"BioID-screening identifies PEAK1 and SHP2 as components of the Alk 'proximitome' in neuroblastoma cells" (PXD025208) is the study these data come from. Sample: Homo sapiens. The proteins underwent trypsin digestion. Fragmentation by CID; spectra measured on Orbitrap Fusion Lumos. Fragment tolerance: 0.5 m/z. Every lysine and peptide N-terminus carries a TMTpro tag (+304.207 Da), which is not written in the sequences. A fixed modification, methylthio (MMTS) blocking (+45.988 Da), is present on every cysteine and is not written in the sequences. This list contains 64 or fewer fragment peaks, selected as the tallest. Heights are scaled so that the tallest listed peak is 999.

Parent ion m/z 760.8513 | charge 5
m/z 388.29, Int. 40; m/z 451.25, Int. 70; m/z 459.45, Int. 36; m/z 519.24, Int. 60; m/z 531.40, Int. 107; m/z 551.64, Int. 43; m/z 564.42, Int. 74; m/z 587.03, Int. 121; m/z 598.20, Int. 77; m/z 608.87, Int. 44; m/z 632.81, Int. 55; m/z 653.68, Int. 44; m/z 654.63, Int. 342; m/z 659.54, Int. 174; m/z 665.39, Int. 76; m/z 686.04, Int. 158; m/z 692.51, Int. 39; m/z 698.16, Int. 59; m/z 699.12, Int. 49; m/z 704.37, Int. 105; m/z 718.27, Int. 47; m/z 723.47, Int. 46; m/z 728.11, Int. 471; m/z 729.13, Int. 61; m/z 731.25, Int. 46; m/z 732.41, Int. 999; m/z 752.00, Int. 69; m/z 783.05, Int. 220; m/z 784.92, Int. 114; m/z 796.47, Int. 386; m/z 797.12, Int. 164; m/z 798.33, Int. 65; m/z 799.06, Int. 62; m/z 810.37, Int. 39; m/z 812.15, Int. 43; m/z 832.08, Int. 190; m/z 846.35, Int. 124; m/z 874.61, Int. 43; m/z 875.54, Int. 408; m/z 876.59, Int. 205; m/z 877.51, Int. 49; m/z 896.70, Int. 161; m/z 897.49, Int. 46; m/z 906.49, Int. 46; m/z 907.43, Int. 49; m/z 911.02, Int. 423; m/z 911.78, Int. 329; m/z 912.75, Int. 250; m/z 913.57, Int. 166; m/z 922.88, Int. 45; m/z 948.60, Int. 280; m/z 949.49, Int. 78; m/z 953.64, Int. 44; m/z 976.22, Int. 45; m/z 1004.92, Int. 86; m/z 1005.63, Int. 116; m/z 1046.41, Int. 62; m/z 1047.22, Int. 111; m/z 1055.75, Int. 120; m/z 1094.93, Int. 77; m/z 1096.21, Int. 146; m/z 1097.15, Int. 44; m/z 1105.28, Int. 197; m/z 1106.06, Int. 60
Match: DVPITSVRPTPQNDAITVHFKPITLK (prob. 99%)
PTMs: only the fixed ones
Chemical formula: C155[13C]21H290N38[15N]6O47
Calculated mass: 3799.2182 Da
Explained intensity: 45%
Cleavages seen: 13 of 25
Protein match: Transmembrane protein 131 (TMEM131, Q92545)
Organism: Homo sapiens
Neutral mass: 3799.220 Da
Residues whose order the peaks leave open: D1-V2, P3-R8, P9-T10, P11-A15, P22-I23
Matched peaks: 728.11 is y7^2+; 875.54 is y5; 796.47 is y8^2+; 654.63 is y6^2+; 948.60 is b15^2+; 783.05 is b19^3+; 876.59 is y5 iso1; 1105.28 is b18^2+; 832.08 is b20^3+; 896.70 is y10^2+; 686.04 is b10^2+; 1096.21 is b18-18^2+; 846.35 is y9^2+ or b13-18^2+; 587.03 is b8^2+; 1055.75 is b17^2+; 1004.92 is b16^2+; 665.39 is y3; 564.42 is y2; 451.25 is y1; 519.24 is b2